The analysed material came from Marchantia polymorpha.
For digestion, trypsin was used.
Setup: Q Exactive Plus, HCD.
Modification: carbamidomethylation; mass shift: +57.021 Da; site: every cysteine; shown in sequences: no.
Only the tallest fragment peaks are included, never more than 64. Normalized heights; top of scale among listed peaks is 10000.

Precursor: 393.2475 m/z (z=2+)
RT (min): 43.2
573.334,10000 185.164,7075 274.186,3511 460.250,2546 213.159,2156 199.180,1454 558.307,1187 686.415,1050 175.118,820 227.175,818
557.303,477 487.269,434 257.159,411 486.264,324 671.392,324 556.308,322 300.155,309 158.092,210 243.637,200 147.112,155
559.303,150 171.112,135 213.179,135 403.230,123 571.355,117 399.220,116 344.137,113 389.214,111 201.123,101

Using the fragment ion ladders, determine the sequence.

The neutral mass calculated from the precursor m/z 393.2475 and charge 2+ is 784.480 Da.

We read the y series from the C-terminus, starting from water plus a proton (19.018):
y1 175.118: +156.100 = R
y2 274.186: +99.068 = V
y3 403.230: +129.044 = E
y4 460.250: +57.020 = G
y5 573.334: +113.084 = L/I
y6 686.415: +113.081 = L/I
MH+ exceeds the last y ion by 99.07, corresponding to V

The match is the peptide VILGEVR. Its calculated mass is 784.481 Da. These steps cannot tell L from I.

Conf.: 0.99
Matched peaks: y5 = 573.334; a2 = 185.164; y2 = 274.186; y4 = 460.250; b2 = 213.159; int IL-CO = 199.180; y6 = 686.415; y1 = 175.118; int IL = 227.175; y2-NH3 = 257.159; y5-NH3 = 556.308; int LGE = 300.155; y1-NH3 = 158.092; int LG = 171.112; y3 = 403.230; int LGEV = 399.220